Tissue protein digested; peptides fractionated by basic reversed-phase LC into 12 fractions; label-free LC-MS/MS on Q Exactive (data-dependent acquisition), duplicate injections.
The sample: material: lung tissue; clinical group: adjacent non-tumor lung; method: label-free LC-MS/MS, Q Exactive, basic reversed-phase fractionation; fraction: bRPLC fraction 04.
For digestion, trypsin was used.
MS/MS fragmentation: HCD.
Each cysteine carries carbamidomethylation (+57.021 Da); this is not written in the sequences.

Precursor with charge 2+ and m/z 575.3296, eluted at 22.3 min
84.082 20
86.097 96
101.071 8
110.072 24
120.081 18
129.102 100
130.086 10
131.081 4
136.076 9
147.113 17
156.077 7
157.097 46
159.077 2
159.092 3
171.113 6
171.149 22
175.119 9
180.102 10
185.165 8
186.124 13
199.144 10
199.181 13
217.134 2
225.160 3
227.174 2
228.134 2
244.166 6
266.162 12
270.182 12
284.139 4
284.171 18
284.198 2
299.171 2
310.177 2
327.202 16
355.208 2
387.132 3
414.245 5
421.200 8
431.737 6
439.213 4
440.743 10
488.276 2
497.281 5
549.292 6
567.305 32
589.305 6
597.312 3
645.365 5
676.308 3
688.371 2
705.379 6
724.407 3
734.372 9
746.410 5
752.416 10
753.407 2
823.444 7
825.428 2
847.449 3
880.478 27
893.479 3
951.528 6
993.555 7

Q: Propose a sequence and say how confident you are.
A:
1. [+43.0058]-IIGAGKPWHK (0.99)

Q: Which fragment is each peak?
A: immonium K-NH3 (84.082), immonium L/I (86.097), immonium H (110.072), a_1 (129.102), y_1-NH3 (130.086), y_1 (147.113), b_1 (157.097), immonium W (159.092), IG internal (171.113), GK internal (186.124), y_2-H2O (266.162), b_2 (270.182), PW internal (284.139), y_2 (284.171), IGAG internal (299.171), b_3 (327.202), PWH internal (421.200), y_8^2 (440.743), y_9^2 (497.281), y_4-H2O (549.292), y_4 (567.305), y_6 (752.416), y_8 (880.478), y_9 (993.555)